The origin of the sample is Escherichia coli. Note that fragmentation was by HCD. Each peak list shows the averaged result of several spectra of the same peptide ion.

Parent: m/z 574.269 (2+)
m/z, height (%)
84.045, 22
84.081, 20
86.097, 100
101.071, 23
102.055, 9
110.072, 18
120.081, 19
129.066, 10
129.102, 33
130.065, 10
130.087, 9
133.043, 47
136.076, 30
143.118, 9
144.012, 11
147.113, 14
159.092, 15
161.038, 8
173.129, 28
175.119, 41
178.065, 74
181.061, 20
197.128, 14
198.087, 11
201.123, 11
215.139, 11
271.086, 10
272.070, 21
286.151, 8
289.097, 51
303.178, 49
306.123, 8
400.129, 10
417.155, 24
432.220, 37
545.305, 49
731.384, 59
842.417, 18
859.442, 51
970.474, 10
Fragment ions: 175.119 (y(1)) | 303.178 (y(2)) | 432.220 (y(3)) | 545.305 (y(4)) | 731.384 (y(5)) | 859.442 (y(6)) | 289.097 (b(2)) | 417.155 (b(3)) | 286.151 (y(2)-NH3) | 842.417 (y(6)-NH3) | 970.474 (y(7)-NH3) | 271.086 (b(2)-H2O) | 272.070 (b(2)-NH3) | 400.129 (b(3)-NH3) | 133.043 (a(1)) | 84.045 (immonium E-H2O) | 86.097 (immonium L/I) | 101.071 (immonium Q) | 102.055 (immonium E) | 159.092 (immonium W)
Proposed peptide: C(+57.02)QQWLEQR
Estimated confidence: secure, 99%
Chemical formula: C48H74N16O15S | Matched intensity: 64% | Bond coverage: 6 of 7 | Source protein: dTDP-4-amino-4,6-dideoxygalactose transaminase (wecE, P27833) | Position in protein: 36-43 | Protein's organism: Escherichia coli | Residues the ladder does not order: C1-Q2